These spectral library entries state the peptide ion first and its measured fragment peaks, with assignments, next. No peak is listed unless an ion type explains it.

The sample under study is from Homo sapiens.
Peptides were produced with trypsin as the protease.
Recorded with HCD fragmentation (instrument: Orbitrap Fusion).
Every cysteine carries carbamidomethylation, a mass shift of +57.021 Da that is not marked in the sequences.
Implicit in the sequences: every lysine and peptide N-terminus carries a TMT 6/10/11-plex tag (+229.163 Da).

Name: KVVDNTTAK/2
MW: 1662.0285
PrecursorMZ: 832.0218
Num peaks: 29
230.170 508 cleaved tag
376.276 332 y1
447.313 216 y2
450.798 35 b4²⁺
548.361 131 y3
559.434 110 a1
587.429 428 b1
608.872 37 b7²⁺
635.383 35 b8-H2O²⁺
644.390 28 b8²⁺
649.409 76 y4
658.505 43 a2
686.496 179 b2
746.426 43 y5-NH3
763.452 723 y5
785.566 165 b3
823.018 352 prec-H2O²⁺
823.517 494 prec-NH3²⁺
878.478 266 y6
900.593 999 b4
977.547 261 y7
1014.639 93 b5
1058.609 34 y8-H2O
1059.599 25 y8-NH3
1076.616 317 y8
1115.689 79 b6
1188.731 28 a7
1216.732 122 b7
1287.769 189 b8
P(correct): 0.99

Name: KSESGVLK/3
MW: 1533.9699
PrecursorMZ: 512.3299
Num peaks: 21
230.170 544 cleaved tag
294.217 100 b1²⁺
337.734 83 b2²⁺
376.275 999 y1
402.255 513 b3²⁺
445.769 127 b4²⁺
474.282 245 b5²⁺
489.360 419 y2
506.327 311 prec-H2O³⁺
523.815 376 b6²⁺
580.358 219 b7²⁺
588.428 76 y3
645.451 210 y4
732.480 308 y5
803.503 40 b3
861.523 39 y6
947.556 72 b5
948.561 246 y7
1018.635 53 a6
1046.624 113 b6
1159.713 78 b7
P(correct): 0.99

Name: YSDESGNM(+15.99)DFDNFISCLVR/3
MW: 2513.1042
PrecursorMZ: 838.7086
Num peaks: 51
120.081 343 immonium F
136.075 50 immonium Y
175.119 318 y1
230.076 52 int DN
230.170 187 cleaved tag
234.123 53 int NF-CO
235.107 66 int DF-CO
248.069 40 int SC
262.118 40 int NF
263.069 123 int M(+15.99)D
263.102 59 int DF
274.187 150 y2
361.153 79 int ISC
377.112 37 int NM(+15.99)D
377.145 60 int FDN
387.271 75 y3
393.234 83 b1
434.133 35 int GNM(+15.99)D
480.265 58 b2
547.302 205 y4
595.293 459 b3
634.335 999 y5
696.339 94 a4
724.336 591 b4
747.419 788 y6
783.371 74 a5
793.358 76 b5-H2O
811.369 442 b5
850.380 98 b6-H2O
868.390 428 b6
894.488 445 y7
954.437 126 a7
964.416 75 b7-H2O
982.433 538 b7
991.508 65 y8-NH3
1008.530 465 y8
1065.467 42 b8-CH4SO
1105.550 39 y9-H2O
1106.529 127 y9-NH3
1123.557 633 y9
1129.471 106 b8
1180.498 153 b9-CH4SO
1227.465 68 b9-NH3
1244.495 217 b9
1253.608 44 y10-NH3
1270.626 229 y10
1368.628 73 y11-NH3
1385.652 257 y11
1391.559 34 b10
1442.591 46 b11-CH4SO
1506.592 48 b11
P(correct): 0.99

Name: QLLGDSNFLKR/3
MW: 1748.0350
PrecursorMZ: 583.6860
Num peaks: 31
120.081 127 immonium F
158.093 22 y1-NH3
175.119 182 y1
230.170 581 cleaved tag
330.233 45 a1
358.229 186 b1
443.319 26 a2
471.313 167 b2
488.794 22 y6-NH3²⁺
497.306 999 y6²⁺
515.351 139 y2-NH3
546.309 34 y7-NH3²⁺
554.823 35 y7²⁺
577.682 100 prec-H2O³⁺
578.013 171 prec-NH3³⁺
618.415 22 int FLK
628.435 115 y3-NH3
639.872 137 y9²⁺
641.423 45 b4
696.415 248 y10²⁺
756.446 646 b5
775.509 42 y4-NH3
787.962 141 b10²⁺
843.478 64 b6
957.521 125 b7
993.603 46 y6
1104.598 46 b8
1165.654 62 y8
1217.679 21 b9
1278.735 33 y9
1391.821 21 y10
P(correct): 0.99